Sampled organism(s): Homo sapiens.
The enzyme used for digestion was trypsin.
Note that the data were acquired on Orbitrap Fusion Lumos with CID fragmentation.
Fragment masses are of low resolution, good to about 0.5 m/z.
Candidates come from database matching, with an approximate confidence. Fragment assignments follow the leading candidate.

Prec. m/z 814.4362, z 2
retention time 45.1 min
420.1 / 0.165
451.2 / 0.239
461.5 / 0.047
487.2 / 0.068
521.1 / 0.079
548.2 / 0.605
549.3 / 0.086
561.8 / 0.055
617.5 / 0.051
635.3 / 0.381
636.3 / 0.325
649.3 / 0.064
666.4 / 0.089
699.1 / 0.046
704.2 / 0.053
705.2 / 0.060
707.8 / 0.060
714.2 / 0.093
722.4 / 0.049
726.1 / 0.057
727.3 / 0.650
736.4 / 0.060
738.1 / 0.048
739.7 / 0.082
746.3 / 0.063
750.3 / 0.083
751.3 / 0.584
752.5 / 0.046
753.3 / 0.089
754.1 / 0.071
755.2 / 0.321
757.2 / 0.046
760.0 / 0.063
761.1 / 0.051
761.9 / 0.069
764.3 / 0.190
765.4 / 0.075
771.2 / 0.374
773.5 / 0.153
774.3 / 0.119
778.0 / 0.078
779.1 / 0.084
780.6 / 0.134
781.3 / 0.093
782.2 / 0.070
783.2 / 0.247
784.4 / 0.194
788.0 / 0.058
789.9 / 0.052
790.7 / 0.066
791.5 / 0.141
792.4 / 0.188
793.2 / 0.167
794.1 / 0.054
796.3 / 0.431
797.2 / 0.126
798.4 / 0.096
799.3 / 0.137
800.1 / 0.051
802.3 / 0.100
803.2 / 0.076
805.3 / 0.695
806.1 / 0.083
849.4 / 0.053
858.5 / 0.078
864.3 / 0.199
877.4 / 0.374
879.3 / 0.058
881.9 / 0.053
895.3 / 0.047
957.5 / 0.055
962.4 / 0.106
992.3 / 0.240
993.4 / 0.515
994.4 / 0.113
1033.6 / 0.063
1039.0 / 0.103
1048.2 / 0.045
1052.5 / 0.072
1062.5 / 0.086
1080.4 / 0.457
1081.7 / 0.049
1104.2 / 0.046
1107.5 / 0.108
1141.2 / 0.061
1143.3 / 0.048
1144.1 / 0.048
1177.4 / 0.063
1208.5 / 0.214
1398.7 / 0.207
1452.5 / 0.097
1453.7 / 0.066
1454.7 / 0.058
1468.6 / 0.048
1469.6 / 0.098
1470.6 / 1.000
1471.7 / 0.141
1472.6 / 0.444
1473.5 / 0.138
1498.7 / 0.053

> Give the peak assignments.
y1 (451.2), y2 (548.2), y3 (635.3), y4 (764.3), y5 (877.4), y7 (1107.5), y8 (1208.5), b1 (420.1), b2 (521.1), b4 (751.3), b5 (864.3), b6 (993.4), b7 (1080.4), b8 (1177.4), y4-H2O (746.3), b7-H2O (1062.5), parent-H2O++ (805.3), y2 13C (549.3), y4 13C (765.4), b6 13C (994.4)

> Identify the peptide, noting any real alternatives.
1. (tmtpro)-DTDDIESPK(tmtpro)	firm